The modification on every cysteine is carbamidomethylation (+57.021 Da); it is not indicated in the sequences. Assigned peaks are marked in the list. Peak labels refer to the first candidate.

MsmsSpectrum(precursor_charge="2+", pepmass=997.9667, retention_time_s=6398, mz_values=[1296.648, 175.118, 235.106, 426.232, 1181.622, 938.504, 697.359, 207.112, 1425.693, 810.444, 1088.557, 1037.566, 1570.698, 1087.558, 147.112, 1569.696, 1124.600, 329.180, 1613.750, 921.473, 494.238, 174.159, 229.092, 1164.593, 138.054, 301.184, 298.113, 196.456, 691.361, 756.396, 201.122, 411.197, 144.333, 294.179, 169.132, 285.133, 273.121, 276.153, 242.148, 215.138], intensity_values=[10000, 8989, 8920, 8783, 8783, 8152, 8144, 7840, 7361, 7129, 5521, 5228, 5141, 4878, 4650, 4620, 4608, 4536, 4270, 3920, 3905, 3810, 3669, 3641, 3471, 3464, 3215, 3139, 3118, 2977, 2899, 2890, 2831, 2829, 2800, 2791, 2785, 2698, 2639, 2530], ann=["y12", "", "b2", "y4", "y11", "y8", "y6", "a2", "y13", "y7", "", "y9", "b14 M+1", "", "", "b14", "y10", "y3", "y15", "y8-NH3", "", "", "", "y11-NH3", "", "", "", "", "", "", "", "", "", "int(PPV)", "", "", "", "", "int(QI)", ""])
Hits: {"AYFGMEDGSVQIRDPPVN": "99%"}
PTMs: none; Elemental formula: C87H131N23O29S; Precursor mass error: -0.8 ppm; Share of listed intensity explained: 60%; Cleavages seen: 12 of 17; Precursor neutral mass: 1993.919 Da; Residues the ladder does not order: A1-Y2, G4-M5, R13-D14, P16-N18

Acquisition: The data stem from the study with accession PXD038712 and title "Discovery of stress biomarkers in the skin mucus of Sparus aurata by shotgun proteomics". The sample derives from Sparus aurata. Sample conditions: material: skin mucus; treatment: hypoxia. Digested with trypsin. Instrument of acquisition: Q Exactive.